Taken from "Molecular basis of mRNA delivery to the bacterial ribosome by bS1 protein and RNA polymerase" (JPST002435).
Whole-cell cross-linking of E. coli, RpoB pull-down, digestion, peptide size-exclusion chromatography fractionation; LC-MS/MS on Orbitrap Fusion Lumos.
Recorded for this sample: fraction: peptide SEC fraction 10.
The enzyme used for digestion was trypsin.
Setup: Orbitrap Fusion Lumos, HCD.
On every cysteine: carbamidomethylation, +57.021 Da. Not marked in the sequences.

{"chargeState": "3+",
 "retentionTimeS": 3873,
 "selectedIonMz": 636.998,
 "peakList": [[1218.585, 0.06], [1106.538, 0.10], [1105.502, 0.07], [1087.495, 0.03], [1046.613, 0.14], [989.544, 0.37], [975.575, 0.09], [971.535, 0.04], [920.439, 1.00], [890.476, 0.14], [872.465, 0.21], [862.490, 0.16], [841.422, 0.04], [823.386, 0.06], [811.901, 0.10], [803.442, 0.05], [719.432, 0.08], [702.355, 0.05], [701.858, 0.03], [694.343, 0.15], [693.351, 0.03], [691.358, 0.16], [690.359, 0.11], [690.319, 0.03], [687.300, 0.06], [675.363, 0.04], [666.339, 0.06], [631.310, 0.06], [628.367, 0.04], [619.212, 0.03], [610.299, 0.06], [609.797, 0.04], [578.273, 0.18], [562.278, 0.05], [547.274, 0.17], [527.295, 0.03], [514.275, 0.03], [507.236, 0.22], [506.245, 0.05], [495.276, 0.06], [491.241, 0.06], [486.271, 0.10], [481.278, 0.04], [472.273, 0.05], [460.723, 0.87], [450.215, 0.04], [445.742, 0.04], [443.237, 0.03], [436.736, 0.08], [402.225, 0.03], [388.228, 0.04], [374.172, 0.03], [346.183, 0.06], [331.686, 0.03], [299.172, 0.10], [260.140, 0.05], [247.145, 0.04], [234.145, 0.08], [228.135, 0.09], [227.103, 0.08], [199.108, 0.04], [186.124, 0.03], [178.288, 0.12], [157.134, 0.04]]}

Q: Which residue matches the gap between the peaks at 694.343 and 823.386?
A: With a residue mass of 129.043, glutamate (E) matches the gap of 129.043.

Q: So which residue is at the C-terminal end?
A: K = lysine.

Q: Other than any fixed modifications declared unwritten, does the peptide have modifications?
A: No, none.

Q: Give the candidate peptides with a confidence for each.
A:
1. GKGAVNYLSVPEFPTDSK (0.99)

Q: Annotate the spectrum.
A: 186.124 b2 | 199.108 internal PT | 227.103 internal PE | 228.135 internal GAV | 234.145 y2 | 374.172 internal PEF | 402.225 b8^2 | 436.736 b9-H2O^2 | 445.742 b9^2 | 460.723 y8^2 | 486.271 b10-H2O^2 | 495.276 b10^2 | 527.295 b6 | 547.274 y5 | 687.300 internal PEFPTD | 690.359 b7 | 694.343 y6 | 803.442 b8 | 823.386 y7 | 872.465 b9-H2O | 890.476 b9 | 920.439 y8 | 971.535 b10-H2O | 989.544 b10 | 1106.538 y10

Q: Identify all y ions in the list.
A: y2, y5, y6, y7, y8 and y10.

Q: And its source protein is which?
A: Hydrogenase-2 large chain (hybC, P0ACE1), residues 276 to 293.

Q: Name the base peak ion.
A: That peak, m/z 920.439, is y8: the last 8 residues (PEFPTDSK), charge 1+.

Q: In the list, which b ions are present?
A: b2, b6, b7, b8, b9 and b10.